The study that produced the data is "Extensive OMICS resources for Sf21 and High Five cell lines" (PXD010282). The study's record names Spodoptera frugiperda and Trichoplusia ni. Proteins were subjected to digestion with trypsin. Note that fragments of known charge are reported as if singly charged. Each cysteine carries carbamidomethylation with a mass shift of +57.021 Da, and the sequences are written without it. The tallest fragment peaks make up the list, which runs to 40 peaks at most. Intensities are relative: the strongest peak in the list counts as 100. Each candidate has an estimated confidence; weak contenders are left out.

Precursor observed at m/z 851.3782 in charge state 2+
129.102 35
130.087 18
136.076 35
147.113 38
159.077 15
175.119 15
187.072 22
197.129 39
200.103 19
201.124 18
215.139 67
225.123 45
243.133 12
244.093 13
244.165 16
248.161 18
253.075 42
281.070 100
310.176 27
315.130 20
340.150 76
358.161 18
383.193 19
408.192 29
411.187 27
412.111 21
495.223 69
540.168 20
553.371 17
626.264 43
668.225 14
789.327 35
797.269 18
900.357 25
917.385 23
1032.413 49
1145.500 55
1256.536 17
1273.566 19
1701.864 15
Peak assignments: {"147.113": "y1 +K", "248.161": "y2 +T", "408.192": "y3 +C", "495.223": "y4 +S", "626.264": "y5 +M", "789.327": "y6 +Y", "917.385": "y7 +Q", "1032.413": "y8 +D", "1145.500": "y9 +L", "1273.566": "y10 +Q", "243.133": "b2 +EL", "358.161": "b3 +D", "129.102": "y1-H2O", "130.087": "y1-NH3", "900.357": "y7-NH3", "1256.536": "y10-NH3", "225.123": "b2-H2O", "340.150": "b3-H2O", "411.187": "b4-H2O", "215.139": "a2", "159.077": "DA-CO internal", "187.072": "DA internal", "200.103": "AQ internal", "244.093": "DQ internal", "315.130": "DAQ internal", "136.076": "Imm-Y"}
Possible sequences:
#1 ELDAQLDQYMSCTK: near certain
Mods: only the fixed ones | Calculated mass: 1700.7386 Da | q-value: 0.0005 | Observed mass: 1700.742 Da | Cleavage: one end was not made by the enzyme | Order taken from the database: E1-L2